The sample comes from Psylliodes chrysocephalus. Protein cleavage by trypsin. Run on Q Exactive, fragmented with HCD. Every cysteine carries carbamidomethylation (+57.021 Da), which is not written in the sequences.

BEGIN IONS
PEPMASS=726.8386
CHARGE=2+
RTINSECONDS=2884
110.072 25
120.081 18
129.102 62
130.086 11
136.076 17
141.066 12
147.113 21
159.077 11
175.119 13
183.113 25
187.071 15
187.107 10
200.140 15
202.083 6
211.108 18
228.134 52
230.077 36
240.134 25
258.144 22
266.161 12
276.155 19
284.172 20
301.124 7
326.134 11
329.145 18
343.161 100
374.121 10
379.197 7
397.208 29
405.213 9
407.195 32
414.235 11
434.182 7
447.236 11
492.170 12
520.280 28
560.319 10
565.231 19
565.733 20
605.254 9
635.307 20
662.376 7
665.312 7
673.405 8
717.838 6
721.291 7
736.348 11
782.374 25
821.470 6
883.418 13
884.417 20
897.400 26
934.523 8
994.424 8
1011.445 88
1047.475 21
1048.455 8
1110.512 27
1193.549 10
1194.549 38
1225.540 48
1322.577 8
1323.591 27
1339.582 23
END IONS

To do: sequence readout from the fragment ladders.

Since the precursor at m/z 726.8386 has charge 2+, its neutral mass is 1451.663 Da.

y ladder as read from the C-terminus, with water plus a proton (19.018) as the base:
y1 147.113: +128.095 = K
y2 276.155: +129.042 = E
y3 407.195: +131.040 = M
y4 520.280: +113.085 = L/I
y5 635.307: +115.027 = D
y6 782.374: +147.067 = F
y7 897.400: +115.026 = D
y8 1011.445: +114.045 = N
y9 1110.512: +99.067 = V
y10 1225.540: +115.028 = D
y11 1339.582: +114.042 = N
Intact peptide (MH+) less the final y ion: 113.09 = L/I

b ladder as read from the N-terminus, with a proton (1.007) as the base:
b2 228.134: +227.127 = a gap consistent with A + R, or L/I + N, or Q + V
b3 343.161: +115.027 = D

Match: INDVNDFDLMEK, calculated mass 1451.660 Da. The masses do not tell L from I, so that choice is not read from the ladders.

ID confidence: confident, 99%
Ions assigned:
mz,ion
343.161,b3
1011.445,y8
129.102,y1-H2O
228.134,b2
1225.540,y10
230.077,int. ND
407.195,y3
520.280,y4
1110.512,y9
897.400,y7
782.374,y6
1339.582,y11
258.144,y2-H2O
147.113,y1
635.307,y5
276.155,y2
329.145,int. NDV
120.081,F immonium
211.108,b2-NH3
200.140,a2
492.170,int. NDFD
130.086,y1-NH3
326.134,b3-NH3
994.424,y8-NH3
717.838,parent-H2O++
202.083,int. ND-CO